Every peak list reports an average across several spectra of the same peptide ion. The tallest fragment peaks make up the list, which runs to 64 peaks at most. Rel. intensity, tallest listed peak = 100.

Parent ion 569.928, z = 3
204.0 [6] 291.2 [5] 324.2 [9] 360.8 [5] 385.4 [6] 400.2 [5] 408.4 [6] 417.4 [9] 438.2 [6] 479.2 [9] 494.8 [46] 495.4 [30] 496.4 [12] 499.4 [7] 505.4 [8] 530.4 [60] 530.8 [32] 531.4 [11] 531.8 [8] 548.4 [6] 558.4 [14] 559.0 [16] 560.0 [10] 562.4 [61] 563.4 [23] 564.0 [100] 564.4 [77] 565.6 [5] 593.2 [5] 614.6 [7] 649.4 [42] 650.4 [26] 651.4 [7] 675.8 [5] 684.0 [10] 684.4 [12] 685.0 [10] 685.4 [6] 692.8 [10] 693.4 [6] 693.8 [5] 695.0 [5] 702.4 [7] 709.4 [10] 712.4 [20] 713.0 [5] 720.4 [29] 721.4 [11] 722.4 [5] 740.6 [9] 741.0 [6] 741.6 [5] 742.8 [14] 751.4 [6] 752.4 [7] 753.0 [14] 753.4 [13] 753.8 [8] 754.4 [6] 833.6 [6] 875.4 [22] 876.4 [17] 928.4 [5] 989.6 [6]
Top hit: YC[Carbamidomethyl]PSGFYIASGDVSGK
Confidence: 0.99
Runners-up: none
Calculated mass: 1706.7610 Da | Intensity explained: 52% | Order taken from the database: Y1-C2, P3-F6, D12-V13, G15-K16
Interpreted peaks: y3 at 291.2, b2 at 324.2, y8²⁺ at 360.8, y9²⁺ at 417.4, b8²⁺ at 494.8, y5 at 505.4, b9²⁺ at 530.4, y6 at 562.4, y6 isotope at 563.4, p-H2O³⁺ at 564.0, y7 at 649.4, y14-H2O²⁺ at 684.0, y14²⁺ at 692.8, y8-H2O at 702.4, b13²⁺ at 709.4, b6 at 712.4, y8 at 720.4, y8 isotope at 721.4, b14²⁺ at 753.0, y9 at 833.6, b7 at 875.4

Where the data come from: This sample is of Danio rerio origin. The data were collected using CID fragmentation. Fragment masses are of low resolution, good to about 0.5 m/z.